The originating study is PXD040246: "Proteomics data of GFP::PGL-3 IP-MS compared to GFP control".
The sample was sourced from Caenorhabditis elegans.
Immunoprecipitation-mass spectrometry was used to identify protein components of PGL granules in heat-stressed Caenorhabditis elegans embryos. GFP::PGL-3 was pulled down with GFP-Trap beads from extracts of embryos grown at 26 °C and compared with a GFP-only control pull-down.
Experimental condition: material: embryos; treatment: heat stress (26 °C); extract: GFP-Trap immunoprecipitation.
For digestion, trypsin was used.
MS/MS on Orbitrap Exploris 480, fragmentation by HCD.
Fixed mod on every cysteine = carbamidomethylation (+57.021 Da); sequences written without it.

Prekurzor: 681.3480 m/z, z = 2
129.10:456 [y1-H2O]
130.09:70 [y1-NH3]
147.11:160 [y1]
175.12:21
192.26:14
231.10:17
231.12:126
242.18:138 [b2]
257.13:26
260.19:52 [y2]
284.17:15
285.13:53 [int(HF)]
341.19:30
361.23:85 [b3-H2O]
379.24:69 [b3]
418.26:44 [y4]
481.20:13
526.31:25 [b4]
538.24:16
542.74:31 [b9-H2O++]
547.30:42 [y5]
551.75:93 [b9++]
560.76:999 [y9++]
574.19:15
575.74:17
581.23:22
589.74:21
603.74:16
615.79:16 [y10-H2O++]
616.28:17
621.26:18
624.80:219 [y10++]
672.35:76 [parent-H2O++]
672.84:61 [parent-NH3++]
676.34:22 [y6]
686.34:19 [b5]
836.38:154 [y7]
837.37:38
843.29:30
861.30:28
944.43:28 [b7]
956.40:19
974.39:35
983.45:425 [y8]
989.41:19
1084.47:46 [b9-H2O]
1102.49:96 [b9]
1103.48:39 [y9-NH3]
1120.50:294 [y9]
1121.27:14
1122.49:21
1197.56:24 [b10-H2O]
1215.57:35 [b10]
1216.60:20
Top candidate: IKHFCEEGTIK
Certainty: 0.99
Mods: only the fixed ones; Formula: C60H96N16O18S; Calculated monoisotopic mass: 1360.6809 Da; Precursor mass error: +0.4 ppm; Share of listed intensity explained: 86%; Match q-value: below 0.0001; Precursor neutral mass: 1360.681 Da; Order not fixed by the main ion series: G8-T9